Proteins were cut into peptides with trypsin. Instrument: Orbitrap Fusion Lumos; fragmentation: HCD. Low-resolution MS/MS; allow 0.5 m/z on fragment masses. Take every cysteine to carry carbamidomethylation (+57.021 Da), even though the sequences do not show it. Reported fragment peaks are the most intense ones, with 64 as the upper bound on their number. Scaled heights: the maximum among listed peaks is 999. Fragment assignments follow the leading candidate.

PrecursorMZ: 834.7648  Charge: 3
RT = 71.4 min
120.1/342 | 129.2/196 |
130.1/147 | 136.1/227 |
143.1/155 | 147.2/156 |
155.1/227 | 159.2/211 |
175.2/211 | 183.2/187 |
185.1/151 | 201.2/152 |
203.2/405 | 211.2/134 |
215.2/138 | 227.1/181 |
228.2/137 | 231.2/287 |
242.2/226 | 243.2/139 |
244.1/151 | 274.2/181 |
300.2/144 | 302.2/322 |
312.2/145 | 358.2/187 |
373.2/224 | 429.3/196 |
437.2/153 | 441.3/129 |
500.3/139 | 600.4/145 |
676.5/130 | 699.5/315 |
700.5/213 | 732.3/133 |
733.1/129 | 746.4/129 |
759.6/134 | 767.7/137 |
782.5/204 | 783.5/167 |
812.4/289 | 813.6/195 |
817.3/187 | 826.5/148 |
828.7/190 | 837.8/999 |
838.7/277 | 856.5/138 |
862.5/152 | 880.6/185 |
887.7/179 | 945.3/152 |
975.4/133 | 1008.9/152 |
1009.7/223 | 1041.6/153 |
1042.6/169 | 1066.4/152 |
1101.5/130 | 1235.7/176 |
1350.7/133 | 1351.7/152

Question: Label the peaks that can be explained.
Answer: y1 +R 175.2; y5 699.5; y6 +L 812.4; y8 +ND 1041.6; y10 +GH 1235.7; y11 +D 1350.7; y14++ +PLI 837.8; b2 +VM 231.2; b3 +A 302.2; b4 +A 373.2; a2 203.2; a3 274.2; Imm-W 159.2; y6 isotope 813.6

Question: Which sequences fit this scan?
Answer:
1. VMAALEDVPLIDGHNDLPWQLR | 0.99

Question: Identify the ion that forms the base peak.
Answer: At m/z 837.8 the ion is y14++, which denotes the last 14 residues (PLIDGHNDLPWQLR), charge 2+.